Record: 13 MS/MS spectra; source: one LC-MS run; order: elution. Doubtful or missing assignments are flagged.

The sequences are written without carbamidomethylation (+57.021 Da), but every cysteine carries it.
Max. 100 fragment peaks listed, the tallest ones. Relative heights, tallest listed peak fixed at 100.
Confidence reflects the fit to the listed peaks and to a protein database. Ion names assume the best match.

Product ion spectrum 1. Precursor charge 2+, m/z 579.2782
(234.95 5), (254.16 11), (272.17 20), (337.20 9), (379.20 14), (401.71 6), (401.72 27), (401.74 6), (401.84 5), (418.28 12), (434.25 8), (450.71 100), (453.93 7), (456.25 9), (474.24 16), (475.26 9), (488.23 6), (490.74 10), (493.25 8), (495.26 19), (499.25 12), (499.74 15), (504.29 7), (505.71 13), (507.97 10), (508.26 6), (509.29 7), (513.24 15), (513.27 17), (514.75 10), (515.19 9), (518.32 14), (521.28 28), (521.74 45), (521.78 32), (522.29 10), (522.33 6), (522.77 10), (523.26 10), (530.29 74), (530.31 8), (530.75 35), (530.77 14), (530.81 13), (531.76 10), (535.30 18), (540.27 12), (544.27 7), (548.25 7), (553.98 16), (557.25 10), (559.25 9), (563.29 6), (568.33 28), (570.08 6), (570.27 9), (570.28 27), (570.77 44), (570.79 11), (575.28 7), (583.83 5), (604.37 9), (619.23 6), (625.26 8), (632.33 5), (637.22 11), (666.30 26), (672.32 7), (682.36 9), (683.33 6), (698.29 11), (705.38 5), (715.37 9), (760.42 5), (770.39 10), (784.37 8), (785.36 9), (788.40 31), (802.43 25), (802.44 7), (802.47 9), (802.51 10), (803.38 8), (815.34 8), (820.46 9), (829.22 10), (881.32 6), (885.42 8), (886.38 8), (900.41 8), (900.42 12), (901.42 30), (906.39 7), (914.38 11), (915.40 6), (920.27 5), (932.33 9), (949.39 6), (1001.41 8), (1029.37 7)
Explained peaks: 254.16 -> y2-H2O | 272.17 -> y2 | 401.72 -> y8-H3PO4(2+) | 434.25 -> internal KPHA | 450.71 -> y8(2+) | 474.24 -> b4-H2O | 514.75 -> y9(2+) | 530.29 -> prec-H3PO4(2+) | 535.30 -> a5 | 563.29 -> b5 | 568.33 -> y6-H3PO4 | 570.28 -> prec-H2O(2+) | 570.77 -> prec-NH3(2+) | 666.30 -> y6 | 705.38 -> y7-H3PO4 | 785.36 -> y7-H2O | 788.40 -> b8-H3PO4 | 802.43 -> y8-H3PO4 | 886.38 -> b8 | 900.41 -> y8
Assignment: EKPHAGVS[Phospho]PR (secure, 99%)
Precursor error: +2.4 ppm
Cleavages seen: 5 of 9
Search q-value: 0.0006

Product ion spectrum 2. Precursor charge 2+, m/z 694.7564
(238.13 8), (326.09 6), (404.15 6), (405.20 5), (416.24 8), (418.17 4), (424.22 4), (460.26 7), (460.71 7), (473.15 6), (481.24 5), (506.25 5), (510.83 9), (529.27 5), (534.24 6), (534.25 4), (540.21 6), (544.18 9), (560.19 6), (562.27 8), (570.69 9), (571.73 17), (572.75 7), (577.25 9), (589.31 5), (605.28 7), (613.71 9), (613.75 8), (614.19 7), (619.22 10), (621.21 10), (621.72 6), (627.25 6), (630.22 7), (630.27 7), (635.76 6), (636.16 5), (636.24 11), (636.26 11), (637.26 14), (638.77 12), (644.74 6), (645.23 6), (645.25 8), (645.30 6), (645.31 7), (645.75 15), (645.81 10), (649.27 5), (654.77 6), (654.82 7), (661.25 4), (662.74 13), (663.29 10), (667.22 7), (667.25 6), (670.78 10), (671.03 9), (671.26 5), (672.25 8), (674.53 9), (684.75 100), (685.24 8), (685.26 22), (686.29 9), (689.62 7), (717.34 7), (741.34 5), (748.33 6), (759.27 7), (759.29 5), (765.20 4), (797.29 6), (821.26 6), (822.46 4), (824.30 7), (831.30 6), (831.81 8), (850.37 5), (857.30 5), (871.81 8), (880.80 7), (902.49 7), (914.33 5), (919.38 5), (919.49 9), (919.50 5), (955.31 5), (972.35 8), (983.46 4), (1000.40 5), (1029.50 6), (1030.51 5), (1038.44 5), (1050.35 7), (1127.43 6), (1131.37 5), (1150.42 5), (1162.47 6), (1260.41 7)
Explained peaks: 418.17 -> b4 | 529.27 -> y5-H3PO4 | 630.22 -> b6-NH3 | 857.30 -> y7 | 1127.43 -> y10
Assignment: TCGVNDDES[Phospho]PSK (uncertain, 60%); TCGVNDDESPS[Phospho]K (outside chance, 30%)
Localization is not certain.

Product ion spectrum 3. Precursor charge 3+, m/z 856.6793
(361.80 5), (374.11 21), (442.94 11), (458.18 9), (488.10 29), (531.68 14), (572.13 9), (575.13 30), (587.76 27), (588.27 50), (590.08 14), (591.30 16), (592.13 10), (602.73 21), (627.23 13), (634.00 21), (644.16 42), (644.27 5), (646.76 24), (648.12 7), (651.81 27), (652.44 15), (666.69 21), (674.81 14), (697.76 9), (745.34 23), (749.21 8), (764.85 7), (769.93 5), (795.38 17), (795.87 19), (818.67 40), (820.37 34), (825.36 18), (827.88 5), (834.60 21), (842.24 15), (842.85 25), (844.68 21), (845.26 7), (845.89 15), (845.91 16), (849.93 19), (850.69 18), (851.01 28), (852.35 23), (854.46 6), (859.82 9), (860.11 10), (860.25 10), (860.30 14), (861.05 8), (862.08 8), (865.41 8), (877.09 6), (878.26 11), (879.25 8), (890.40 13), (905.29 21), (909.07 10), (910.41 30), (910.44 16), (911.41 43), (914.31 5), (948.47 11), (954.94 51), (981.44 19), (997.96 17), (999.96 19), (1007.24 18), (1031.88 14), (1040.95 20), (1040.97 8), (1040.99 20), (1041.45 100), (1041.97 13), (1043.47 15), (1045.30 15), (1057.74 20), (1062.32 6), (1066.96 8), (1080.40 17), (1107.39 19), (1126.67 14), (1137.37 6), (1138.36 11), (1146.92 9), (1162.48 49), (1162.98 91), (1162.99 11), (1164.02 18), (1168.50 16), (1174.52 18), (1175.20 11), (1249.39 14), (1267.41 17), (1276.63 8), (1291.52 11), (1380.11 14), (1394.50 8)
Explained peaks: 488.10 -> b3 | 575.13 -> b4 | 587.76 -> y10(2+) | 591.30 -> y5 | 644.16 -> b5-H2O | 651.81 -> y11(2+) | 697.76 -> b12(2+) | 749.21 -> b6 | 795.38 -> y14(2+) | 820.37 -> y7 | 845.89 -> y15(2+) | 850.69 -> prec-H2O(3+) | 851.01 -> prec-NH3(3+) | 860.25 -> b7-H2O | 878.26 -> b7 | 910.41 -> y16(2+) | 1040.97 -> y19(2+) | 1062.32 -> b9-H2O | 1137.37 -> b10 | 1162.48 -> y20(2+) | 1162.98 -> y20(2+) 13C | 1174.52 -> y10 | 1394.50 -> b12
Assignment: DEY[Phospho]SSSETTGEKPEQNDDDTIK (secure, 99%)
Precursor error: +3.4 ppm
Cleavages seen: 11 of 21
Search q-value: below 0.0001

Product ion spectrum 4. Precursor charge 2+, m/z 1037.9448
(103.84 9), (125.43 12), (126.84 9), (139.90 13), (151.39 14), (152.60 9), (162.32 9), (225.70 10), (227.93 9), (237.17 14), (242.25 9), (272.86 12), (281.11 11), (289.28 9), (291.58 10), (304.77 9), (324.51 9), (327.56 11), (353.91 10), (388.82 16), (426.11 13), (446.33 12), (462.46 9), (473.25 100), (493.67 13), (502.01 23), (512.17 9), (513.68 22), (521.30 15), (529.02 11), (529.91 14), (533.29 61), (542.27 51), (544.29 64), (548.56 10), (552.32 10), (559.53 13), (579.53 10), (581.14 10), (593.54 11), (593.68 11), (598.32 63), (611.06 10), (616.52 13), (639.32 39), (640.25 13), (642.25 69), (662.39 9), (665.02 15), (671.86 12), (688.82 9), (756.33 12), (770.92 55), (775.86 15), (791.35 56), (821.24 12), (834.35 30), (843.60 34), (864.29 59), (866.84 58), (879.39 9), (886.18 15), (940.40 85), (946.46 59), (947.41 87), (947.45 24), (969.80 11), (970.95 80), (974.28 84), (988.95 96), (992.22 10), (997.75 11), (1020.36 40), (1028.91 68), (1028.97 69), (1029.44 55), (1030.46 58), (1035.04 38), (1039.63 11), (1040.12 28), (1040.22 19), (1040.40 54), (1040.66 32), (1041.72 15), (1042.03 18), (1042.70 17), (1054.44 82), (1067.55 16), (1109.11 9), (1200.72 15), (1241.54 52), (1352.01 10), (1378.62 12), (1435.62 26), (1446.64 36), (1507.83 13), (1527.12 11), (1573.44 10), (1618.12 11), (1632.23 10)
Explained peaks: 473.25 -> b4 | 533.29 -> y5 | 542.27 -> b5-H3PO4 | 639.32 -> b6-H3PO4 | 640.25 -> b5 | 834.35 -> b7 | 988.95 -> prec-H3PO4(2+) | 1029.44 -> prec-NH3(2+) | 1241.54 -> y11 | 1435.62 -> y13
Assignment: IACKS[Phospho]PPPESVDT[Phospho]PTSTK (uncertain, 60%); IACKS[Phospho]PPPES[Phospho]VDTPTSTK (outside chance, 30%)
Localization is not certain.

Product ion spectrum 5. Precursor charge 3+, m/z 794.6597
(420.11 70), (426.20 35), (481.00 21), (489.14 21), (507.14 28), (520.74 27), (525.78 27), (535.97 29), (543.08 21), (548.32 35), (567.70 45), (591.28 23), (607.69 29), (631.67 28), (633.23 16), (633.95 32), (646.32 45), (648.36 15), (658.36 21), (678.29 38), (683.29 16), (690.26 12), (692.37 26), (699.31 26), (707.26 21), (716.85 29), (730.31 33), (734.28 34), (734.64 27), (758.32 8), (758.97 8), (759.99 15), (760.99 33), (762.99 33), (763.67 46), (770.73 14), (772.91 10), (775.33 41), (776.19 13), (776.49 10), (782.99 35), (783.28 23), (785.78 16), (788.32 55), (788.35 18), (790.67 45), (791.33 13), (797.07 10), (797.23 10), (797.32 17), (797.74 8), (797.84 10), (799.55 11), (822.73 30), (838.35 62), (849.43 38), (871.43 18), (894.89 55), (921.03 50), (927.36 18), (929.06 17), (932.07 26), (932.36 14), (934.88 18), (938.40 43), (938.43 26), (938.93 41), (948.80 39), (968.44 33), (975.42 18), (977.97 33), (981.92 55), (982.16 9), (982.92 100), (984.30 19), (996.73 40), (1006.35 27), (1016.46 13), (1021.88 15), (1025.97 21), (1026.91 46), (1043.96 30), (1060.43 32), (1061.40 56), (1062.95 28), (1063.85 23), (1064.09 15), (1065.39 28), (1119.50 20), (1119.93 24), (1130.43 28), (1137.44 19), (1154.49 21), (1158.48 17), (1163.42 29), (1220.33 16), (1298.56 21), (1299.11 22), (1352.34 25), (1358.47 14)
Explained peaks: 420.11 -> b4 | 489.14 -> b5-H2O | 707.26 -> b7 | 730.31 -> y13(2+) | 838.35 -> y15(2+) | 894.89 -> y16(2+) | 927.36 -> y8 | 938.40 -> y17(2+) | 981.92 -> y18(2+)
Assignment: GSDCSSLSESESTKGS[Phospho]ADCLPK (probable, 85%)
Precursor error: +7.2 ppm
Cleavages seen: 6 of 21
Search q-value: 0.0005

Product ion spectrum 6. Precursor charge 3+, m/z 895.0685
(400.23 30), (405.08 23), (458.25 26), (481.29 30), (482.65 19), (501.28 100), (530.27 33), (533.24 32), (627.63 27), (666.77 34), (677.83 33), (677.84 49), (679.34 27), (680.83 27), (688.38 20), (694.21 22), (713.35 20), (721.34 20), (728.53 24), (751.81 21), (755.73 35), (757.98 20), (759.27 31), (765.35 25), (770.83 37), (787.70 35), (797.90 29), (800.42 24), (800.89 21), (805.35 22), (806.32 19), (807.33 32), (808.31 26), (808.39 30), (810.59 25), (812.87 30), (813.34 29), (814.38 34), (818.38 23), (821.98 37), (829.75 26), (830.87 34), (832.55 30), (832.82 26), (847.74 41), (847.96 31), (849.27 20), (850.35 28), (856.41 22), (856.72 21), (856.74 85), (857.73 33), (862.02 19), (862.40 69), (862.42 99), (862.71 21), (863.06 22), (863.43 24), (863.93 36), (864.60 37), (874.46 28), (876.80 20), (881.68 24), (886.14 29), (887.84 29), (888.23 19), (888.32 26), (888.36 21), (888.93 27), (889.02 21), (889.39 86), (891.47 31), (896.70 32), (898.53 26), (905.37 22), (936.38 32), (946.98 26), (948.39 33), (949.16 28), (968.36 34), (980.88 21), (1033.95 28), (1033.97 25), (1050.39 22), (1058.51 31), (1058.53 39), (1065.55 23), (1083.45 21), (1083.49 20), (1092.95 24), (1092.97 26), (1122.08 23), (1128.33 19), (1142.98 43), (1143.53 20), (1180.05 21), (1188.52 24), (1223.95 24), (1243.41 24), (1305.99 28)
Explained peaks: 400.23 -> y3 | 501.28 -> y4 | 677.84 -> y12(2+) | 813.34 -> b15(2+) | 862.42 -> prec-H3PO4(3+) | 889.39 -> prec-NH3(3+) | 948.39 -> b9 | 1058.53 -> y9 | 1083.45 -> b20-NH3(2+)
Assignment: SGT[Phospho]PPRQGSITS[Phospho]PQANEQSVTPQR (outside chance, 20%); S[Phospho]GTPPRQGSITS[Phospho]PQANEQSVTPQR (outside chance, 10%); SGTPPRQGS[Phospho]ITS[Phospho]PQANEQSVTPQR (outside chance, 5%); SGT[Phospho]PPRQGSIT[Phospho]SPQANEQSVTPQR (outside chance, 5%)
Localization is not certain.

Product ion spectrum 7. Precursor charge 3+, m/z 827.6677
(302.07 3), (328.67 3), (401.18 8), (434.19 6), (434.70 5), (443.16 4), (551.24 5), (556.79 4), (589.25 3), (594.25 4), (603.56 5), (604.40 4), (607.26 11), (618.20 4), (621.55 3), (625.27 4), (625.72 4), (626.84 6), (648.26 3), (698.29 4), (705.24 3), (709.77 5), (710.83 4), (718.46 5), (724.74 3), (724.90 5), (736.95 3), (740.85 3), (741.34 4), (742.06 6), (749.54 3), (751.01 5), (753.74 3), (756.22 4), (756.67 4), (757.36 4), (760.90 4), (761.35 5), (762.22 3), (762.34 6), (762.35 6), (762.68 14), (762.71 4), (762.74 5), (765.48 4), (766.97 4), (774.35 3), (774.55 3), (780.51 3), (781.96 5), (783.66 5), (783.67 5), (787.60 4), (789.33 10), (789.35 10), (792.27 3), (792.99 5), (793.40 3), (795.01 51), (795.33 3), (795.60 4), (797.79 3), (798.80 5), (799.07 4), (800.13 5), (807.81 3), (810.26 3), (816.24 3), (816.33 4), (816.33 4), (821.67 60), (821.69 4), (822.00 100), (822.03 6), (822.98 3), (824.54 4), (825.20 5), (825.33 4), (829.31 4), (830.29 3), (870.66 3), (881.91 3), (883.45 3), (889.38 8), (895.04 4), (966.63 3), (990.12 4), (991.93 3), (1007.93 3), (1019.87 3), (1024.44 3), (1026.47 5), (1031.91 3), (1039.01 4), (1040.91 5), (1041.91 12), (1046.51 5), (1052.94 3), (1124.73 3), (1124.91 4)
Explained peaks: 401.18 -> b3 | 443.16 -> b7-H2O(2+) | 607.26 -> b5-H3PO4 | 648.26 -> y9(2+) | 705.24 -> b5 | 740.85 -> y12-H3PO4(2+) | 741.34 -> y12-H3PO4(2+) 13C | 795.01 -> prec-H3PO4(3+) | 798.80 -> b13-H2O(2+) | 807.81 -> b13(2+) | 816.33 -> b14-H3PO4(2+) | 821.67 -> prec-H2O(3+) | 822.00 -> prec-NH3(3+) | 991.93 -> y16-H3PO4(2+) | 1031.91 -> y16-H2O(2+) | 1040.91 -> y16(2+)
Assignment: ERDHS[Phospho]PTPSVFNS[Phospho]DEERYR (uncertain, 60%); ERDHSPT[Phospho]PSVFNS[Phospho]DEERYR (outside chance, 10%); ERDHS[Phospho]PTPS[Phospho]VFNSDEERYR (outside chance, 10%)
Localization is not certain.

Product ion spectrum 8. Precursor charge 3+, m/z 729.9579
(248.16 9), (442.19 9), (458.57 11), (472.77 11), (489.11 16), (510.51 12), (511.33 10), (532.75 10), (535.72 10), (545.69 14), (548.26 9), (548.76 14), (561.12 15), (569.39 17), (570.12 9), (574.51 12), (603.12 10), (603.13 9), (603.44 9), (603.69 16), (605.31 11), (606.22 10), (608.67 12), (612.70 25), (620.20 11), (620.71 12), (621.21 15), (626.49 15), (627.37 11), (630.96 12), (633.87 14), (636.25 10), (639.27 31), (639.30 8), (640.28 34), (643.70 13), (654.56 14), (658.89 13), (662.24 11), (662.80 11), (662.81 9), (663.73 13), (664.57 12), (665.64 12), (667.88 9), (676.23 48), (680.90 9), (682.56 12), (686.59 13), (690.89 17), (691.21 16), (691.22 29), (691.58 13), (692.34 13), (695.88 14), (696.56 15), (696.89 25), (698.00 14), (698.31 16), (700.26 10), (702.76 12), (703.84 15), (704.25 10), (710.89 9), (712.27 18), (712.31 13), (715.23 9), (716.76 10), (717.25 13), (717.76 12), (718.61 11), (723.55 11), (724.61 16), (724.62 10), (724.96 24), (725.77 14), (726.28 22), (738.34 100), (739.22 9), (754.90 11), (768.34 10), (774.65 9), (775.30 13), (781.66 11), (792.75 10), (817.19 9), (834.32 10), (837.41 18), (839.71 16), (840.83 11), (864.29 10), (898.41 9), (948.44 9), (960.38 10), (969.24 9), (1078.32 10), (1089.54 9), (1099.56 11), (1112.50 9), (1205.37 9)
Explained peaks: 603.69 -> b10-NH3(2+) | 639.27 -> y5 | 662.81 -> y11(2+) | 676.23 -> b11(2+) | 716.76 -> b12-H2O(2+) | 717.25 -> b12-NH3(2+) | 725.77 -> b12(2+) | 726.28 -> b12(2+) 13C | 738.34 -> y6 | 775.30 -> b13(2+) | 837.41 -> y7 | 948.44 -> y8-NH3
Assignment: QTRSS[Phospho]GS[Phospho]ETEQVVDFSDR (outside chance, 10%); QTRS[Phospho]SGS[Phospho]ETEQVVDFSDR (outside chance, 10%); QTRS[Phospho]S[Phospho]GSETEQVVDFSDR (outside chance, 10%); QTRSSGS[Phospho]ET[Phospho]EQVVDFSDR (outside chance, 5%)
Localization is not certain.

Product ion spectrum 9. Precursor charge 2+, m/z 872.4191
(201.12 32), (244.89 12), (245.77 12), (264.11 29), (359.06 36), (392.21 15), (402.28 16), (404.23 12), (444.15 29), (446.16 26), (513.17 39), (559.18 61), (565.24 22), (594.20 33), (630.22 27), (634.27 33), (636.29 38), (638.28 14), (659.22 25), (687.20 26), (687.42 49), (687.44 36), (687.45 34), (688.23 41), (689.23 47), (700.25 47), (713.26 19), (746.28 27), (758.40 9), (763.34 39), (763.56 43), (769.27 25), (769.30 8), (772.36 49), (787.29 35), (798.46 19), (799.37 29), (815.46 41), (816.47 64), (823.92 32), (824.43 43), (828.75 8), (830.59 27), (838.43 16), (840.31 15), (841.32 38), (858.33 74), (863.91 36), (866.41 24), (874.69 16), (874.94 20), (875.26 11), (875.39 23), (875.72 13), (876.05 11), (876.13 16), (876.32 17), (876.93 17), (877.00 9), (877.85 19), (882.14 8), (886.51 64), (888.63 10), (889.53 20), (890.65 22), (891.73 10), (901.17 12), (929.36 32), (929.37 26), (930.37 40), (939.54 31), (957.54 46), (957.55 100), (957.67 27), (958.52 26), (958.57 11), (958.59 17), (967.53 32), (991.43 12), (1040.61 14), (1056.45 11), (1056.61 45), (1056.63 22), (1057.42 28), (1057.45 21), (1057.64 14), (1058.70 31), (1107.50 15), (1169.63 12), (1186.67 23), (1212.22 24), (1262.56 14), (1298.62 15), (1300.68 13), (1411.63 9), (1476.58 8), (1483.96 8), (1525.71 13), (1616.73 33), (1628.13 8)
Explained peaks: 201.12 -> b2 | 402.28 -> y3 | 444.15 -> b3 | 559.18 -> b4 | 687.42 -> y6 | 688.23 -> b5 | 769.27 -> b6-H2O | 772.36 -> y13(2+) | 787.29 -> b6 | 798.46 -> y7-NH3 | 799.37 -> b14(2+) | 815.46 -> y7 | 840.31 -> b7-H2O | 858.33 -> b7 | 863.91 -> prec-NH3(2+) | 886.51 -> y8 | 929.37 -> b8 | 939.54 -> y9-H2O | 957.55 -> y9 | 1056.61 -> y10 | 1057.42 -> b9 | 1300.68 -> y12 | 1525.71 -> y13-H2O
Assignment: SLY[Phospho]DEVAAQGEVVRK (secure, 99%)
Precursor error: -0.2 ppm
Cleavages seen: 10 of 14
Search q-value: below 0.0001

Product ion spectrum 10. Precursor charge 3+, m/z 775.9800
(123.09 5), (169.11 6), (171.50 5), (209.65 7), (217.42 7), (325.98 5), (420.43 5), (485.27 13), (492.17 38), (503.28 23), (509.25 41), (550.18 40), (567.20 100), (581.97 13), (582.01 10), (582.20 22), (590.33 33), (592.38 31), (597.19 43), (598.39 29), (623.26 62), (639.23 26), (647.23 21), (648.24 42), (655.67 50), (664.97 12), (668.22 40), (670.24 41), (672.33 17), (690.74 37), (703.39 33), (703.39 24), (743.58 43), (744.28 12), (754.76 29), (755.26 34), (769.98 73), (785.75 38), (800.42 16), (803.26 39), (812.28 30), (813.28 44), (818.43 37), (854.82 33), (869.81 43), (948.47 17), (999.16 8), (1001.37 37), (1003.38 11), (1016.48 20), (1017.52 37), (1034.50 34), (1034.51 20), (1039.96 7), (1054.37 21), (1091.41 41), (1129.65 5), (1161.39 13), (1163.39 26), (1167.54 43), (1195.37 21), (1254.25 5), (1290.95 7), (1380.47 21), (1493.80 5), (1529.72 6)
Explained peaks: 485.27 -> y4-H2O | 492.17 -> b7-H2O(2+) | 503.28 -> y4 | 509.25 -> y9-NH3(2+) | 703.39 -> y6 | 754.76 -> b11(2+) | 755.26 -> b11(2+) 13C | 769.98 -> prec-H2O(3+) | 800.42 -> y7-H2O | 803.26 -> b12-H2O(2+) | 812.28 -> b12(2+) | 818.43 -> y7 | 1001.37 -> b7 | 1016.48 -> y9-H2O | 1034.50 -> y9 | 1161.39 -> b8
Assignment: VDREY[Phospho]EECMSEDLSENIK (probable, 90%)
Precursor error: +0.2 ppm
Cleavages seen: 6 of 17
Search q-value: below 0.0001

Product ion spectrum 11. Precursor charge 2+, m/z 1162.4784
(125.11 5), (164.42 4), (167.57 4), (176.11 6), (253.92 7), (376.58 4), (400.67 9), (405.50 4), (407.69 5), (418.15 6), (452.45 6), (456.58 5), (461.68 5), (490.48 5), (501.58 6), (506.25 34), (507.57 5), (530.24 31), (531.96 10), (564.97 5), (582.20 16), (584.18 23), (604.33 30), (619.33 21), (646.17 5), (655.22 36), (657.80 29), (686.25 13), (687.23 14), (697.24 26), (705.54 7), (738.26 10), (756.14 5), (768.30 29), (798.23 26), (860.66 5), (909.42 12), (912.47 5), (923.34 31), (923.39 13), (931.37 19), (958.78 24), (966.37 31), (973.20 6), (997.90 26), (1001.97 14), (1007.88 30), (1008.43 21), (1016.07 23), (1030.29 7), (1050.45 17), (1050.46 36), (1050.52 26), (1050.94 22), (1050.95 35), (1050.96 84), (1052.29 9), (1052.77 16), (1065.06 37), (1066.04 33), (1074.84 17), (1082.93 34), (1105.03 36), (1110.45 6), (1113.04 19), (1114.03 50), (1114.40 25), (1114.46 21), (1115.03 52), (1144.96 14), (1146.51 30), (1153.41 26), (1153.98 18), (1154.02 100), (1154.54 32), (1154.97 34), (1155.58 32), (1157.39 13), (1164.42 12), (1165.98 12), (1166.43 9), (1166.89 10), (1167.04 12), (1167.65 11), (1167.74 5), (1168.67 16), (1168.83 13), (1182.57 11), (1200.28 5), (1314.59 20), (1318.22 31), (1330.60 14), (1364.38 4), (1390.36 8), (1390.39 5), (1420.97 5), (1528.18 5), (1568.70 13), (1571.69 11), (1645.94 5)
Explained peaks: 584.18 -> y4 | 655.22 -> y5 | 738.26 -> b7 | 768.30 -> y6 | 923.34 -> b10 | 931.37 -> y7 | 1114.46 -> y9-NH3 | 1153.98 -> prec-NH3(2+) | 1330.60 -> y11 | 1568.70 -> y15-H2O
Assignment: YEGSGEDGGAAAQSLYIANHAY[Phospho] (probable, 90%)
Precursor error: -0.3 ppm
Cleavages seen: 7 of 21
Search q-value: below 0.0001

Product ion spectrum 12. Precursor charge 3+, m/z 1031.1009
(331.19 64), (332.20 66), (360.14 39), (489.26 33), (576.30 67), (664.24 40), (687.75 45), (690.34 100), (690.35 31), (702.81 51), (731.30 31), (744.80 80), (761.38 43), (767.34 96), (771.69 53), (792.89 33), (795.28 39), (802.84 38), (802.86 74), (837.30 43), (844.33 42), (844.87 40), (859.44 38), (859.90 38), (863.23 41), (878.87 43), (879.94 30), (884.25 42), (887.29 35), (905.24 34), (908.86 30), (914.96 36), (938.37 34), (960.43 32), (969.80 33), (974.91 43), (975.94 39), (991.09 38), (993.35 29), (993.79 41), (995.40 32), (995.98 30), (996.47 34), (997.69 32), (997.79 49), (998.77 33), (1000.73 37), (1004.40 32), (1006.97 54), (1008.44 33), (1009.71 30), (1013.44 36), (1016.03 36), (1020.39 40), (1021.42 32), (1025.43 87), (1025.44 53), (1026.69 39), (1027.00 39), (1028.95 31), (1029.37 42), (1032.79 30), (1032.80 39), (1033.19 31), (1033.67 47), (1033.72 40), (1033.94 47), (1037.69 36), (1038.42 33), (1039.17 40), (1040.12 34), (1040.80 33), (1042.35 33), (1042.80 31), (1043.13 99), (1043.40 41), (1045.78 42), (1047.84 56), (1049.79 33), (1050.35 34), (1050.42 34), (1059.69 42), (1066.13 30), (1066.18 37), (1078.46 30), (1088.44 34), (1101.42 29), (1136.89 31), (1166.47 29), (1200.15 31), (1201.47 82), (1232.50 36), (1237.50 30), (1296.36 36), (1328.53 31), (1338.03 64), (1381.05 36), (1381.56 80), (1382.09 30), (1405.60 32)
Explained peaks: 331.19 -> y3 | 489.26 -> y5 | 576.30 -> y6 | 687.75 -> b11(2+) | 690.34 -> y7 | 702.81 -> y14(2+) | 761.38 -> y8 | 767.34 -> y15(2+) | 802.86 -> y16(2+) | 844.33 -> b14(2+) | 908.86 -> b15(2+) | 1025.43 -> prec-NH3(3+) | 1043.40 -> b18-H2O(2+) | 1201.47 -> b21(2+) | 1328.53 -> b24-H2O(2+) | 1381.05 -> b25(2+)
Assignment: DIKFDDS[Phospho]DTEQIAEEGDDNLANSASPSK (uncertain, 60%); DIKFDDSDT[Phospho]EQIAEEGDDNLANSASPSK (outside chance, 30%)
Localization is not certain.

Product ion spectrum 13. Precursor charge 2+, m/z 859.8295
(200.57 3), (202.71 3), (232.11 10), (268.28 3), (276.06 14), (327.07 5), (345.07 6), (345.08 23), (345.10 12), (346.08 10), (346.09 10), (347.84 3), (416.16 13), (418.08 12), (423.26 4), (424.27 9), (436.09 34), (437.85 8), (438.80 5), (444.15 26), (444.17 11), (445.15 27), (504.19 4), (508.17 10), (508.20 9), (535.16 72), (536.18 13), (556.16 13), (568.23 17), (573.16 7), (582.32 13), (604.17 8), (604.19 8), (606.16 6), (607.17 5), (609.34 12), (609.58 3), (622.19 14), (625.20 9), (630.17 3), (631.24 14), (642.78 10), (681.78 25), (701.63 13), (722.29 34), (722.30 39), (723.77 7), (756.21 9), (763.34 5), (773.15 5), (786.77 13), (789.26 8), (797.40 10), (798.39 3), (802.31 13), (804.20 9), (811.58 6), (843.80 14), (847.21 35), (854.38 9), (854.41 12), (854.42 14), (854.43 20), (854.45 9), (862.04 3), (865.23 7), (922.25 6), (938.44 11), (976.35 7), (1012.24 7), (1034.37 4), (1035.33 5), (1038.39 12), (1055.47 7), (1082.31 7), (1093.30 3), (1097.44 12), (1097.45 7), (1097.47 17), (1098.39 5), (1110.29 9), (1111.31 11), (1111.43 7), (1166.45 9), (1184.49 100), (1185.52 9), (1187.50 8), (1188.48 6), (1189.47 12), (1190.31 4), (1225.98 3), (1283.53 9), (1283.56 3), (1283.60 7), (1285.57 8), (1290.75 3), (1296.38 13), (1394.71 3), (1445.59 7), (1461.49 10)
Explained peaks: 276.06 -> b2 | 418.08 -> b3-H2O | 423.26 -> y3 | 436.09 -> b3 | 535.16 -> b4 | 604.19 -> b5-H2O | 609.34 -> y4 | 622.19 -> b5 | 722.30 -> y11(2+) | 797.40 -> y6 | 802.31 -> y12(2+) | 847.21 -> b6-H2O | 854.43 -> y7 | 865.23 -> b6 | 922.25 -> b7 | 1097.45 -> y8 | 1110.29 -> b9 | 1184.49 -> y9 | 1283.56 -> y10 | 1296.38 -> b10
Assignment: DCCVSY[Phospho]GGMWYLK (secure, 99%)
Precursor error: +6.1 ppm
Cleavages seen: 9 of 12
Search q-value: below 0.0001

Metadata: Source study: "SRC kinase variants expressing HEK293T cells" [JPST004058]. Organism(s): Homo sapiens. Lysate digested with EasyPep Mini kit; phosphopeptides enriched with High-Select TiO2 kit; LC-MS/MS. Experimental condition: strain: HEK293T; material: cell lysate; extract: TiO2 phosphopeptide enrichment. Digestion enzyme: trypsin.